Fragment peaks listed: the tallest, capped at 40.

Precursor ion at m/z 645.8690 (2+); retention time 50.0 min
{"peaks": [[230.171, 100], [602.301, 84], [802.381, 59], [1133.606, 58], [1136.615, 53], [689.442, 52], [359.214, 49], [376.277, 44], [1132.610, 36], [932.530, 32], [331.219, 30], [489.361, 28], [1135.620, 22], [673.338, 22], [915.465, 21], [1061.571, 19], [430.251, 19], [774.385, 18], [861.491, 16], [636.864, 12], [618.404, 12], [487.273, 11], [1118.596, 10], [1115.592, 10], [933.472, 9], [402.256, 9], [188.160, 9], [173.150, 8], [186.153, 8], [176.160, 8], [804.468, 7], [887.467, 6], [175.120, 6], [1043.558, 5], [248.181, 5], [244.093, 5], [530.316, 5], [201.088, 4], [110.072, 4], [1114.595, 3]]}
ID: (+229.16)-EAGDAELK(+229.16)
Assignment confidence: 99%
Modified residues: a TMT 6/10/11-plex tag on the N-terminus and a TMT 6/10/11-plex tag on K8
Molecular formula: C50[13C]8H97N11[15N]2O19
Precursor mass error: +0.1 ppm
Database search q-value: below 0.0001
Species: Drosophila melanogaster
Observed mass: 1289.723 Da
Residues whose order the peaks leave open: none
Fragment annotation:
m/z 230.17: intact tag
m/z 602.30: b4
m/z 802.38: b6
m/z 689.44: y4
m/z 359.21: b1
m/z 376.28: y1
m/z 932.53: y7
m/z 331.22: a1
m/z 489.36: y2
m/z 673.34: b5
m/z 915.47: b7
m/z 430.25: b2
m/z 774.39: a6
m/z 861.49: y6
m/z 636.86: precursor-H2O^2
m/z 618.40: y3
m/z 487.27: b3
m/z 402.26: a2
m/z 804.47: y5
m/z 887.47: a7
m/z 244.09: AGD internal
m/z 201.09: AE internal

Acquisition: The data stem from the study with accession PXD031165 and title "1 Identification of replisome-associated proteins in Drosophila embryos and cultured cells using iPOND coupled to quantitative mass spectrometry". Organism: Drosophila melanogaster. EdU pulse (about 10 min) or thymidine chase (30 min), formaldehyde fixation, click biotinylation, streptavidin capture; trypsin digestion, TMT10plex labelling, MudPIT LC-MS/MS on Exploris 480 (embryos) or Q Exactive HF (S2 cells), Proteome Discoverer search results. Sample details: extract: iPOND streptavidin pull-down of EdU-labelled nascent chromatin; multiplexed conditions: EdU pulse and thymidine chase replicates. Digestion protease: trypsin. The method of fragmentation was HCD.